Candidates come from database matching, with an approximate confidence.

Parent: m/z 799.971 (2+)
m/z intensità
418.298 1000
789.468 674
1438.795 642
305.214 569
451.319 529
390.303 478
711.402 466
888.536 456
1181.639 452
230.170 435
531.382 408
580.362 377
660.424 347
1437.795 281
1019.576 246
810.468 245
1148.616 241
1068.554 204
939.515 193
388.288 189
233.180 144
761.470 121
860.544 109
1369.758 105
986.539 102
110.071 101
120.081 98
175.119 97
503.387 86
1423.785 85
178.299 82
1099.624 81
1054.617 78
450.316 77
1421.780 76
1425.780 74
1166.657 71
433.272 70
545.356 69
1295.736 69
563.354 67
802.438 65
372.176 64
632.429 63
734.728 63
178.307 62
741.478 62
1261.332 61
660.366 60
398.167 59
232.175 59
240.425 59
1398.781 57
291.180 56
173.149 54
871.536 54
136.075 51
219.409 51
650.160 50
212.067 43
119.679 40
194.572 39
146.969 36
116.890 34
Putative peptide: (+304.21)-ILEEVMEK(+304.21) [firm]
Modified residues: a TMTpro tag on the N-terminus and a TMTpro tag on K8; Theoretical neutral mass: 1597.9246 Da; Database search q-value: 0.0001; Precursor neutral mass: 1597.927 Da
Interpreted peaks:
b1	418.30
b4	789.47
whole tag	305.21
y1	451.32
a1	390.30
y3	711.40
b5	888.54
y7	1181.64
b2	531.38
y2	580.36
b3	660.42
b6	1019.58
y4	810.47
b7	1148.62
y6	1068.55
y5	939.52
a4	761.47
a5	860.54
a2	503.39
int LEE	372.18
a3	632.43

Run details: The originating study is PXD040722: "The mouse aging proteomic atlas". Sample from Mus musculus. The sample: strain: C57BL/6J; genotype: wild type; mixed in run: ages 6, 15, 24 and 30 months. Proteins were digested with trypsin. Instrument of acquisition: Orbitrap Fusion Lumos.